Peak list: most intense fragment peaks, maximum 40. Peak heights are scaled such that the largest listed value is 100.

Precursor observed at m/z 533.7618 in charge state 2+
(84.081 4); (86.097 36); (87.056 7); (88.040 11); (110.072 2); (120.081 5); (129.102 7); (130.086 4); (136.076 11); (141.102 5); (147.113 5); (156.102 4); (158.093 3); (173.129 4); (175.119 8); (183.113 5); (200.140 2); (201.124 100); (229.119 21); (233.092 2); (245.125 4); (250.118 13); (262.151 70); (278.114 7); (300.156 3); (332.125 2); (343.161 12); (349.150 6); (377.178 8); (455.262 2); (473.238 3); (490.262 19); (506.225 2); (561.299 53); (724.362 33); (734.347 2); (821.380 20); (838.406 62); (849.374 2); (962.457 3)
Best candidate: DINYALDSR [99%]
Modified residues: none | Elemental formula: C45H71N13O17 | Monoisotopic mass: 1065.5091 Da | Mass error: -0.0 ppm | Matched intensity: 89% | Backbone bonds with an ion: 7 of 8 | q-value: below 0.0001 | Precursor neutral mass: 1065.509 Da | Order not fixed by the main ion series: D1-I2
Fragment assignments: 201.124 (a2+); 262.151 (y2+); 838.406 (y7+); 561.299 (y5+); 86.097 (imm(L/I)); 724.362 (y6+); 229.119 (b2+); 821.380 (y7-NH3+); 490.262 (y4+); 250.118 (int. NY-CO); 343.161 (b3+); 88.040 (a1+); 136.076 (imm(Y)); 175.119 (y1+); 377.178 (y3+); 87.056 (imm(N)); 278.114 (int. NY); 349.150 (int. NYA); 245.125 (y2-NH3+); 300.156 (int. ALD); 158.093 (y1-NH3+); 473.238 (y4-NH3+); 506.225 (b4+)

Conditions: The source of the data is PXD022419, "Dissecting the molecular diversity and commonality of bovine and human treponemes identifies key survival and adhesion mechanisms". Sample details: organism: Treponema phagedenis; material: cell pellet. Protease for the digest: trypsin. Instrument | Q Exactive.